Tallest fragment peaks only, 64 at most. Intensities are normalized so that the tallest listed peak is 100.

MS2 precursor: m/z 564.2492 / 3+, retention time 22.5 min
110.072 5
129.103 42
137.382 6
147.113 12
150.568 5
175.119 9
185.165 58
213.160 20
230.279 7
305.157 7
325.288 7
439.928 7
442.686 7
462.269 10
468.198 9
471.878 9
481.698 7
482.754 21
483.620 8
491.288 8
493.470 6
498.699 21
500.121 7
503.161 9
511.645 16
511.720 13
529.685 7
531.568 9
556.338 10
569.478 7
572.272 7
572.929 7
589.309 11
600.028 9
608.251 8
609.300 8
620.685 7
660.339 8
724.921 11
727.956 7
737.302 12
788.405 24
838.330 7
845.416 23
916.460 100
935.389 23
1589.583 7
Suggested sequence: KAVYM(ox)M(ox)PTEGDDSSK - confident, 99%
Molecular formula: C69H111N17O28S2
Monoisotopic mass: 1689.7226 Da
Bond coverage: 7 of 14
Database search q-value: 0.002
Species: Homo sapiens
Neutral mass: 1689.726 Da
Peak assignments:
129.103: y1-H2O
147.113: y1
305.157: b5^2
462.269: b4
468.198: y9^2
608.251: y6
609.300: b5
737.302: y7
838.330: y8
935.389: y9

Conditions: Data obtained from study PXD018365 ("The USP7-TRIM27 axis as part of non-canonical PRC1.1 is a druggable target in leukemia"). Sample origin: Homo sapiens. Sample conditions: strain: K562; genotype: expressing GFP-RING1B; treatment: vehicle (DMSO); extract: GFP-Trap pull-down. Peptides were generated by digestion with trypsin. Mass spectrometer: Q Exactive. Fragmentation method: HCD.